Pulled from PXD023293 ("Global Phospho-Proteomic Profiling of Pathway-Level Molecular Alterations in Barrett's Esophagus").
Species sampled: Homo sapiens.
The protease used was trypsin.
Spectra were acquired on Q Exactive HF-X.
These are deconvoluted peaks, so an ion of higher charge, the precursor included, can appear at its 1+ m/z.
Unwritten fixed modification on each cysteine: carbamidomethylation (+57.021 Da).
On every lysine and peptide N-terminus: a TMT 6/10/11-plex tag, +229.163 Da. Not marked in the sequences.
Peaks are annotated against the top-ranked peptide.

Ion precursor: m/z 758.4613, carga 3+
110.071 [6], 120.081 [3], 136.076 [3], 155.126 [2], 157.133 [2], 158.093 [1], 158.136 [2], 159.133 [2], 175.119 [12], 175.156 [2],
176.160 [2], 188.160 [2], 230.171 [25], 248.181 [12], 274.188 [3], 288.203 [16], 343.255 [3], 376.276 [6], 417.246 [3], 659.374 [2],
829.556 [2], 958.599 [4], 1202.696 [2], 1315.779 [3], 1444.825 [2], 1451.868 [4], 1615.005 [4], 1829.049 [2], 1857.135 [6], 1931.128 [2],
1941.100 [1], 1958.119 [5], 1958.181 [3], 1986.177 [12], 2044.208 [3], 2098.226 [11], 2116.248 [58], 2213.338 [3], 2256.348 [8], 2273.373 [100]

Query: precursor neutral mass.
(m/z − 1.00728) × 3 = 2272.362 Da.

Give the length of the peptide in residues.
The peptide has 13 residues.

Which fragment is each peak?
  175.12 y1
  288.20 y2
  417.25 y3
  659.37 y5
  1202.70 y8
  1315.78 y9
  1444.83 y10
  1931.13 y12
  343.26 b1
  829.56 b3
  958.60 b4
  1615.01 b8
  1857.14 b10
  1986.18 b11
  158.09 y1-NH3
  1958.18 a11
  2273.37 prec
  230.17 tag ion

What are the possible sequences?
- LKEEIGKELEELR, 0.99

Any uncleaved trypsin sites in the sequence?
Missed cleavage count: 2; located after K2 and K7.

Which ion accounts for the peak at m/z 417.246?
Identity of m/z 417.246: y3 - the last 3 residues (ELR), charge 1+.

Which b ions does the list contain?
b1, b3, b4, b8, b10 and b11.

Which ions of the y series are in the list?
y1, y2, y3, y5, y8, y9, y10 and y12.